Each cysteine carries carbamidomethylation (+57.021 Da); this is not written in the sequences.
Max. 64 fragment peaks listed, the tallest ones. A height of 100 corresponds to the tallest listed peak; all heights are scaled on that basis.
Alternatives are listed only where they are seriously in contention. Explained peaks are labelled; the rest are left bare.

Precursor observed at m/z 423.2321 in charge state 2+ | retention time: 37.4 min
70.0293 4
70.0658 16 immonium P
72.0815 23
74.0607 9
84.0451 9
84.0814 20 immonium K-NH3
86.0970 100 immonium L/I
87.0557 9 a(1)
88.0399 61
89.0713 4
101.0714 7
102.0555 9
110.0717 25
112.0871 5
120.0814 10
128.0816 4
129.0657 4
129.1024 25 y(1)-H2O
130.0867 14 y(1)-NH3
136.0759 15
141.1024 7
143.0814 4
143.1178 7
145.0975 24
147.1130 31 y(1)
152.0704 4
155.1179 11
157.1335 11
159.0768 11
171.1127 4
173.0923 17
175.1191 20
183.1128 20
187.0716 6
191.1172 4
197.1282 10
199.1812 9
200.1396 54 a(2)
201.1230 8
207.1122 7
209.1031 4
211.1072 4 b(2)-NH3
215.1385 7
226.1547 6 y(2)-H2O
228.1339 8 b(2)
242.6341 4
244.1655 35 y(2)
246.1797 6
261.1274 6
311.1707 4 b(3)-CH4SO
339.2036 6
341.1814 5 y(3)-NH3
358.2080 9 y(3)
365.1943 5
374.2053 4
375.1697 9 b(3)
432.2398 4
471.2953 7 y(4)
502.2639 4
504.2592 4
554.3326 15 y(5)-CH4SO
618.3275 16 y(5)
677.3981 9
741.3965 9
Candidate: NIM(ox)INPK - 99%
Modifications: oxidation on M3
Precursor error: +2.3 ppm
Backbone bonds with an ion: 5 of 6
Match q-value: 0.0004
Precursor neutral mass: 844.450 Da

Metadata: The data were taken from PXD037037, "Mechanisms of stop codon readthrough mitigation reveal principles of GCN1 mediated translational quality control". Species listed for the study: Caenorhabditis elegans and Homo sapiens. Digested with trypsin. Acquisition: HCD on Q Exactive HF.